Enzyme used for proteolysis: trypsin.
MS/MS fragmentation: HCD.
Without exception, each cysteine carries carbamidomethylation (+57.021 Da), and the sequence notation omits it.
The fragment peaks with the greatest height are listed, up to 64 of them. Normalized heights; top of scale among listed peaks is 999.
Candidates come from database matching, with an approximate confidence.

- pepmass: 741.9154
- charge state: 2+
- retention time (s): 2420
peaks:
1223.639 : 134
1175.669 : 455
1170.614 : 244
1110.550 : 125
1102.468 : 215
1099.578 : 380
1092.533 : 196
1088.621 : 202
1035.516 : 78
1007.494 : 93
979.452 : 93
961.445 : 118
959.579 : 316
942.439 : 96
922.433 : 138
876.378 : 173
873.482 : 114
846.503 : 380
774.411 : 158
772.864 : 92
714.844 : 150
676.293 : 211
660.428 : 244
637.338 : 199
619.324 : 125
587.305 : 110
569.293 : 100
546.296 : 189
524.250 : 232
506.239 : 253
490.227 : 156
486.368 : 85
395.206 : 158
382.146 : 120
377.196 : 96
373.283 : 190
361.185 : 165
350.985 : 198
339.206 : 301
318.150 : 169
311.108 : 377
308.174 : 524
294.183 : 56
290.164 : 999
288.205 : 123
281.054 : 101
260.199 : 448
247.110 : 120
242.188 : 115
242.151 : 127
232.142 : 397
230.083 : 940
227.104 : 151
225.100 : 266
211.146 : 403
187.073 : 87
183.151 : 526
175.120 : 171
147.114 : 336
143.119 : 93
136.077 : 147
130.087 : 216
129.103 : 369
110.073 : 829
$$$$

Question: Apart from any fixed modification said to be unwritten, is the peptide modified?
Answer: The answer is no.

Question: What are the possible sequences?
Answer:
1. GLHSELGESSLILK (confidence 99%)

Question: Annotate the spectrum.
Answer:
mz,ion
290.164,b3-H2O
110.073,imm. H
308.174,b3
1175.669,y11
260.199,y2
846.503,y8
129.103,y1-H2O
147.114,y1
959.579,y9
225.100,HS internal
506.239,b5-H2O
660.428,y6
524.250,b5
130.087,y1-NH3
1088.621,y10
637.338,b6
1092.533,b11-H2O
373.283,y3
395.206,b4
490.227,b10-H2O^2
1223.639,b12
619.324,b6-H2O
1110.550,b11
242.188,y2-H2O
377.196,b4-H2O
143.119,a2
979.452,b10-H2O
187.073,GE internal
486.368,y4

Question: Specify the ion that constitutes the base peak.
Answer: m/z 290.164: b3-H2O, the first 3 residues (GLH), charge 1+ after loss of water.